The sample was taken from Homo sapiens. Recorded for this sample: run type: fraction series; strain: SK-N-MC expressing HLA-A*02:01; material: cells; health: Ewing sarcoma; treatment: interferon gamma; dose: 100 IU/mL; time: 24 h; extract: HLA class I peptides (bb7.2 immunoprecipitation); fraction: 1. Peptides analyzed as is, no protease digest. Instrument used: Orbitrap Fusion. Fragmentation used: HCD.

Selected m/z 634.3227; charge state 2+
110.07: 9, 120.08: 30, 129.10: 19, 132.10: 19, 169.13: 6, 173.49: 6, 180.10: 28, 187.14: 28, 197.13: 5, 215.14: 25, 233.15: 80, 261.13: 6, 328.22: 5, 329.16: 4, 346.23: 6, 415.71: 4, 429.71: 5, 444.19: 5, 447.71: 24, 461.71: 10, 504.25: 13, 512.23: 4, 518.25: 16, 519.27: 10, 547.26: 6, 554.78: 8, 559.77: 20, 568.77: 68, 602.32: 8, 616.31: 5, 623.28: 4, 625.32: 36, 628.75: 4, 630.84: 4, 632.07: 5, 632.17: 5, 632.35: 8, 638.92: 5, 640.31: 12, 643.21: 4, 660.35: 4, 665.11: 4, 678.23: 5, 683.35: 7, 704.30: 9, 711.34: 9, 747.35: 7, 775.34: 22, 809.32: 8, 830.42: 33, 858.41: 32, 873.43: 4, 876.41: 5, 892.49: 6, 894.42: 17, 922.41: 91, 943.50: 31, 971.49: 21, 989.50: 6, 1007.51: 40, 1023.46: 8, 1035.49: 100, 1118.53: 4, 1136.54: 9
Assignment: LM[Oxidation]DGRDAFLTL
Probability: 0.99
Elemental formula: C55H90N14O18S | Precursor mass error: +2.4 ppm | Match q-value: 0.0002 | Observed mass: 1266.631 Da
Peaks accounted for:
110.07: 9 (?), 120.08: 30 (imm(F)), 129.10: 19 (?), 132.10: 19 (y1), 169.13: 6 (?), 173.49: 6 (?), 180.10: 28 (?), 187.14: 28 (?), 197.13: 5 (b2-CH4SO), 215.14: 25 (y2-H2O), 233.15: 80 (y2), 261.13: 6 (b2), 328.22: 5 (y3-H2O), 329.16: 4 (DGR internal), 346.23: 6 (y3), 415.71: 4 (?), 429.71: 5 (?), 444.19: 5 (DGRD internal), 447.71: 24 (?), 461.71: 10 (b8^2), 504.25: 13 (?), 512.23: 4 (?), 518.25: 16 (b9^2), 519.27: 10 (?), 547.26: 6 (?), 554.78: 8 (?), 559.77: 20 (b10-H2O^2), 568.77: 68 (b10^2), 602.32: 8 (parent-CH4SO^2), 616.31: 5 (?), 623.28: 4 (?), 625.32: 36 (parent-H2O^2), 628.75: 4 (?), 630.84: 4 (?), 632.07: 5 (?), 632.17: 5 (?), 632.35: 8 (?), 638.92: 5 (?), 640.31: 12 (b6-CH4SO), 643.21: 4 (?), 660.35: 4 (?), 665.11: 4 (?), 678.23: 5 (?), 683.35: 7 (?), 704.30: 9 (b6), 711.34: 9 (b7-CH4SO), 747.35: 7 (?), 775.34: 22 (b7), 809.32: 8 (?), 830.42: 33 (?), 858.41: 32 (b8-CH4SO), 873.43: 4 (?), 876.41: 5 (?), 892.49: 6 (y8), 894.42: 17 (a8), 922.41: 91 (b8), 943.50: 31 (?), 971.49: 21 (b9-CH4SO), 989.50: 6 (?), 1007.51: 40 (y9), 1023.46: 8 (?), 1035.49: 100 (b9), 1118.53: 4 (b10-H2O), 1136.54: 9 (b10)